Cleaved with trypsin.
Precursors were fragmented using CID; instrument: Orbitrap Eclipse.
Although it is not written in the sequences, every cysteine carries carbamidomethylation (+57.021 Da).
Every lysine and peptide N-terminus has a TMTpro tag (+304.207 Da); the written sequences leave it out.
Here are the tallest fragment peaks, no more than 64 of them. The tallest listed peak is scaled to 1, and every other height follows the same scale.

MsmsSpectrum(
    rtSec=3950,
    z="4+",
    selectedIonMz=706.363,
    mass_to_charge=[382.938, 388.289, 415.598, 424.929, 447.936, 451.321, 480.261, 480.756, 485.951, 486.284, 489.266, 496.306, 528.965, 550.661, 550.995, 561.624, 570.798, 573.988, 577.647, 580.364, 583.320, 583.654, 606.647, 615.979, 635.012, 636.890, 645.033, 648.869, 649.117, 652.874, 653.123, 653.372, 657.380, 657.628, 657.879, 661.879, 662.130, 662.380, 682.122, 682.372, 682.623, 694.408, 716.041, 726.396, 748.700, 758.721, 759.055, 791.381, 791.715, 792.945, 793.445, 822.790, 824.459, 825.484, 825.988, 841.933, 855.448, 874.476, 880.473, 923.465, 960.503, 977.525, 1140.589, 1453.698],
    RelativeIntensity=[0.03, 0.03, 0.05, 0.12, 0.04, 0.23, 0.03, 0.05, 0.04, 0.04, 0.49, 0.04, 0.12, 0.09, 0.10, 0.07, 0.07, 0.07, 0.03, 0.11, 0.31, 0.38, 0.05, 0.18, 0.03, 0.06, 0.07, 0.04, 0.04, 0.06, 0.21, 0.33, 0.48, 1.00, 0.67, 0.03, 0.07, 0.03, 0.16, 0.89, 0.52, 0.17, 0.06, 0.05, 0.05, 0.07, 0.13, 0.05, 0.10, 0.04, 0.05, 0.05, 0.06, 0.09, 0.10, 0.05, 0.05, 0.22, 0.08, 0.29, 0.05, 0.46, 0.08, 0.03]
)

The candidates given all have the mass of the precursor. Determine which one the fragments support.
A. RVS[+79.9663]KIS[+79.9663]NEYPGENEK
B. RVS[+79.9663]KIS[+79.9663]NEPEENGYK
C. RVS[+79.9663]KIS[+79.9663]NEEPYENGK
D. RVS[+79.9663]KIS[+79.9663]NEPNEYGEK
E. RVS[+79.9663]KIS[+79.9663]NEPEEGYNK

Chosen: A (RVS[+79.9663]KIS[+79.9663]NEYPGENEK). Matching b and y ions: 15 for A, 8 for B, 8 for C, 9 for D and 8 for E.

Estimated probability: 99%
What each peak is:
y6^2	489.266
y6	977.525
b9^2	923.465
y1	451.321
b9-H3PO4^2	874.476
b9^3	615.979
y3	694.408
b5^3	424.929
y2	580.364
b14^3 iso1	791.715
y5	880.473
y7	1140.589
y7^2	570.798
b8^3	561.624
b5^2	636.890
b8^2	841.933
y6-NH3^2	480.756
b14^3	791.381
y6-NH3	960.503
b8-H3PO4^2 iso1	793.445
b8-H3PO4^2	792.945
y6-H2O^2	480.261